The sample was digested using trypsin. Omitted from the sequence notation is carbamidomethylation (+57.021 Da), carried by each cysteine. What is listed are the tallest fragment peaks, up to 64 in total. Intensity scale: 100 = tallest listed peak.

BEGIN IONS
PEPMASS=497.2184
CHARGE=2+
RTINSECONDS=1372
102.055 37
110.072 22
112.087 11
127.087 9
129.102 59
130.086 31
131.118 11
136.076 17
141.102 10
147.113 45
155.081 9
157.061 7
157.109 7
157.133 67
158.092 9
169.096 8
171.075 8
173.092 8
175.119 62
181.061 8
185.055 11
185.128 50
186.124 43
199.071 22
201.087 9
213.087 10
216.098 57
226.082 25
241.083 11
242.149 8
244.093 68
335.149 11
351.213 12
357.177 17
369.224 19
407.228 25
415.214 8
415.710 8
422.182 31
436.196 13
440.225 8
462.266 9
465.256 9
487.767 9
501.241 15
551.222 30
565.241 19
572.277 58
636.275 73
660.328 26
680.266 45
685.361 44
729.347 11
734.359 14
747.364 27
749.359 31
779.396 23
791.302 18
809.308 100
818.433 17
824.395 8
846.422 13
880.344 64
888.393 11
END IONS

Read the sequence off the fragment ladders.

Precursor: m/z 497.2184; charge: 2+; neutral mass: 992.422 Da.

The y ions, taken from the C-terminus, build up from water plus a proton (19.018):
y1 175.119: +156.101 = R
y2 335.149: +160.030 = C(+57.02)
y3 422.182: +87.033 = S
y4 551.222: +129.040 = E
y5 680.266: +129.044 = E
y6 809.308: +129.042 = E
y7 880.344: +71.036 = A
Delta mass, final y ion to intact peptide (MH+): 113.09 = L/I

Peptide matched to the spectrum: LAEEESCR, computed mass 992.423 Da. Telling L from I takes more than these masses.

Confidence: 0.99
Fragment ions:
102.055: immonium E
112.087: immonium R-NH3
157.109: y1-H2O
157.133: a2
158.092: y1-NH3
175.119: y1
185.128: b2
335.149: y2
422.182: y3
551.222: y4
680.266: y5
791.302: y6-H2O
809.308: y6
880.344: y7